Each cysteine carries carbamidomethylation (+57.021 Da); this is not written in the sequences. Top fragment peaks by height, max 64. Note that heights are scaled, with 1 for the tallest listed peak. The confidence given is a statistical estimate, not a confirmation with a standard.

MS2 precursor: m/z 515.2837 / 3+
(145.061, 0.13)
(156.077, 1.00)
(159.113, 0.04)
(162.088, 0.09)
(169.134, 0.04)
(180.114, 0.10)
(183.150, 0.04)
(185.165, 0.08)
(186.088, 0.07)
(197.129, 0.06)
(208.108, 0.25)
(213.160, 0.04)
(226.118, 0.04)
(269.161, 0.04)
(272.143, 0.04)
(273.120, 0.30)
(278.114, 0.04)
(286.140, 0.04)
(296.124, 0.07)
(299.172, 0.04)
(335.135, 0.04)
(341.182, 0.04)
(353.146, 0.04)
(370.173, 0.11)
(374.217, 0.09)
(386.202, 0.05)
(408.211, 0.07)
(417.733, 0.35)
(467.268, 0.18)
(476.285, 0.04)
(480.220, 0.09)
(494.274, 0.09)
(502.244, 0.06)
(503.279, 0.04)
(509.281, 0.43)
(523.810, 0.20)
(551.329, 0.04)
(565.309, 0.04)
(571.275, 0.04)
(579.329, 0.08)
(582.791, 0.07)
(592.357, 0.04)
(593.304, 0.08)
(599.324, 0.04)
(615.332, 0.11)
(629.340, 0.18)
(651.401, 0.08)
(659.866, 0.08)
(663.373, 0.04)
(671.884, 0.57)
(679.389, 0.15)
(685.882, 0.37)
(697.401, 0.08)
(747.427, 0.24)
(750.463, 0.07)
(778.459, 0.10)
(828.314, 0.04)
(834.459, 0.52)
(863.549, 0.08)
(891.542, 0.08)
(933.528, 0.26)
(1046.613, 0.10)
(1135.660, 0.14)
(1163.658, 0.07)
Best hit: QPSGQLVSPRPAGLH
P(correct): 99%
Formula: C67H110N22O20
Theoretical neutral mass: 1542.8267 Da
Organism: Mus musculus
Neutral mass: 1542.829 Da
Labelled peaks: {"y1": 156.077, "y2": 269.161, "y5": 494.274, "y7": 747.427, "y7++": 374.217, "y8": 834.459, "y8++": 417.733, "y9": 933.528, "y9++": 467.268, "y10": 1046.613, "y10++": 523.810, "y13++": 659.866, "b2": 226.118, "b4": 370.173, "y11-NH3++": 579.329, "b2-H2O": 208.108, "b3-NH3": 296.124, "b4-NH3": 353.146, "b5-H2O": 480.220, "b6-H2O": 593.304, "b11-H2O++": 565.309, "b13-H2O++": 629.340, "b14-H2O++": 685.882, "prec-H2O+++": 509.281, "int. SG": 145.061, "int. LV-CO": 185.165, "int. GQ": 186.088, "int. LV": 213.160, "int. SGQ": 273.120, "int. GQL": 299.172, "int. SGQL": 386.202, "int. PRPAGL": 592.357}

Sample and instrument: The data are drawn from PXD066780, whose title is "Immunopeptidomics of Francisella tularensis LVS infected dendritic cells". No enzymatic digestion preceded the measurement of these peptides. For these measurements the instrument was Q Exactive.